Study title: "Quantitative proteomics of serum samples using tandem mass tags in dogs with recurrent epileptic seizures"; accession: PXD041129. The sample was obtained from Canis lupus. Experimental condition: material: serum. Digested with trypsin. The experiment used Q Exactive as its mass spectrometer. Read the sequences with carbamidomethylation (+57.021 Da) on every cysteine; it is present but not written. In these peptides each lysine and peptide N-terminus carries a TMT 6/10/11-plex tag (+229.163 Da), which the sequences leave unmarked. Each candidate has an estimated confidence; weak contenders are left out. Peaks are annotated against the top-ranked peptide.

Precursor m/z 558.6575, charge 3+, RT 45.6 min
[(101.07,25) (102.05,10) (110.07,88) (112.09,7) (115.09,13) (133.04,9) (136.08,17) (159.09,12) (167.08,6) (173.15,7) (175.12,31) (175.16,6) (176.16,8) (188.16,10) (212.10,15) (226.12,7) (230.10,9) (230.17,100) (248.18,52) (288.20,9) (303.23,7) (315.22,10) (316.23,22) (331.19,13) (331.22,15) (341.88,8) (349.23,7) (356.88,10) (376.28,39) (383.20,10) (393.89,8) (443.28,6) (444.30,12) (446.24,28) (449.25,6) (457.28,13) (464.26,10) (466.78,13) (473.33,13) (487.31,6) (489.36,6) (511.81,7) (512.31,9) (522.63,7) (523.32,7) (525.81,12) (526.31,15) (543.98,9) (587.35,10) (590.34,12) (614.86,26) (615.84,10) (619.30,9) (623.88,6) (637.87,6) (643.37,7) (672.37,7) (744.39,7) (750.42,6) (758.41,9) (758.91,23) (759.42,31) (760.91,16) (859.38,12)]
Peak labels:
101.07 Q immonium
102.05 E immonium
112.09 R-NH3 immonium
175.12 y1
230.17 cleaved tag
303.23 a1
331.22 b1
383.20 y3-NH3
446.24 b2
466.78 b4²⁺
523.32 b5²⁺
587.35 b6²⁺
614.86 y8²⁺
637.87 b7²⁺
672.37 y9²⁺
750.42 b9²⁺
Leading candidate: TN[Deamidated]KELQTPQR
How sure: 0.99
Lower-ranked matches: n/a
Theoretical neutral mass: 1672.9514 Da; Precursor mass error: -0.4 ppm; Share of listed intensity explained: 32%; Bond coverage: 7 of 9; Species: Canis lupus